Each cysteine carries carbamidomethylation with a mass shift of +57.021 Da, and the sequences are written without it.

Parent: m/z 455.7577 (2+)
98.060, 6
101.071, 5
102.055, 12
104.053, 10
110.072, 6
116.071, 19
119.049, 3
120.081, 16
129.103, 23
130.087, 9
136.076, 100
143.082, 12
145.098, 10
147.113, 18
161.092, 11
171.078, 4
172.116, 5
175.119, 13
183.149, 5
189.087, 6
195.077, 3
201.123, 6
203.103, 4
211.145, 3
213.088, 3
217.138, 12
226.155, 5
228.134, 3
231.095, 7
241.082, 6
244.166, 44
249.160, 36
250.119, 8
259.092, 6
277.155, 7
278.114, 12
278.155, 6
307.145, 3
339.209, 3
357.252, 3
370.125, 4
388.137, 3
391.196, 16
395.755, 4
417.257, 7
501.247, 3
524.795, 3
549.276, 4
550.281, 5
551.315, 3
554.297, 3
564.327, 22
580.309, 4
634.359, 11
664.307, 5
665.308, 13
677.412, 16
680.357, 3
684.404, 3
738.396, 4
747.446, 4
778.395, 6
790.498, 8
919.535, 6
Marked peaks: 147.113 y(1), 244.166 y(2), 357.252 y(3), 634.359 y(5), 747.446 y(6), 277.155 b(2), 391.196 b(3), 129.103 y(1)-H2O, 130.087 y(1)-NH3, 226.155 y(2)-H2O, 249.160 a(2), 136.076 immonium Y
Candidate: YINYIPK (high)
Mass error: +5.3 ppm; Matched intensity: 44%; Cleavages seen: 6 of 6; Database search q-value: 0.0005; Neutral mass: 909.501 Da

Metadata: Sample conditions: organism: Plasmodium falciparum; strain: NF54; extract: streptavidin pull-down of biotinylated proteins; method: nanoLC-MS/MS Orbitrap Exploris 480 DDA positive mode. Proteolysis was carried out with trypsin. The technique used to fragment the peptides was HCD.